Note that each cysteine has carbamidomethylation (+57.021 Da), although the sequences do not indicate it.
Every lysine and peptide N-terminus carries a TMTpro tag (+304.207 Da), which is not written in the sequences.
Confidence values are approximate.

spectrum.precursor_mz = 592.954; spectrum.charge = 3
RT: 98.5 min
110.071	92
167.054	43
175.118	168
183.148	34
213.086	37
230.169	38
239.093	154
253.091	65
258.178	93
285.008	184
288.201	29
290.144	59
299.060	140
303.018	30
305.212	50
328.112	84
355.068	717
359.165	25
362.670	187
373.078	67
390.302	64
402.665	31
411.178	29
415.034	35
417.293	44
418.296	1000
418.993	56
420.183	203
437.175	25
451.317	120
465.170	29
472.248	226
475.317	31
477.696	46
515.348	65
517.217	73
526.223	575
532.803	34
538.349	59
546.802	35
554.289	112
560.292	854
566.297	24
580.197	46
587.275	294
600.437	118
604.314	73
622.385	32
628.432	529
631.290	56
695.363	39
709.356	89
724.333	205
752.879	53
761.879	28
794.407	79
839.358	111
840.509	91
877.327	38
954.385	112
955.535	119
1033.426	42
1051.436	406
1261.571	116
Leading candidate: LPLPDDHDLS[Phospho]DR
Assignment confidence: 0.99
Competing matches: n/a
Chemical formula: C67[13C]7H119N18[15N]2O28P
Explained intensity: 71%
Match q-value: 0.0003
Labelled peaks:
- 110.071: Imm-H
- 175.118: y1
- 213.086: int PD
- 253.091: int DH
- 290.144: y2
- 305.212: tag ion
- 328.112: int PDD
- 359.165: y3-H3PO4
- 362.670: y6-H3PO4++
- 390.302: a1
- 418.296: b1
- 420.183: y7-H3PO4++
- 465.170: int PDDH
- 472.248: y4-H3PO4
- 477.696: y8-H3PO4++
- 515.348: b2
- 526.223: y9-H3PO4++
- 546.802: b7++
- 560.292: precursor-H3PO4+++
- 580.197: int PDDHD
- 587.275: precursor-NH3+++
- 600.437: a3
- 604.314: b8++
- 628.432: b3
- 631.290: y11-H3PO4++
- 695.363: b10-H3PO4++
- 724.333: y6-H3PO4
- 752.879: b11-H3PO4++
- 839.358: y7-H3PO4
- 840.509: b5
- 954.385: y8-H3PO4
- 955.535: b6
- 1051.436: y9-H3PO4
- 1261.571: y11-H3PO4

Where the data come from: Phosphoproteomics runs (pSer/pThr/pTyr) of TMT-labelled multiplexed samples, acquired in several TMT batches, each fractionated before LC-MS. TMT-labelled peptides enriched for phosphopeptides (pS/pT/pY), fractionated, analysed by LC-MS with a 180 min gradient. Sample conditions: fraction: 6. The proteins had been digested by trypsin. Fragmentation was carried out by HCD.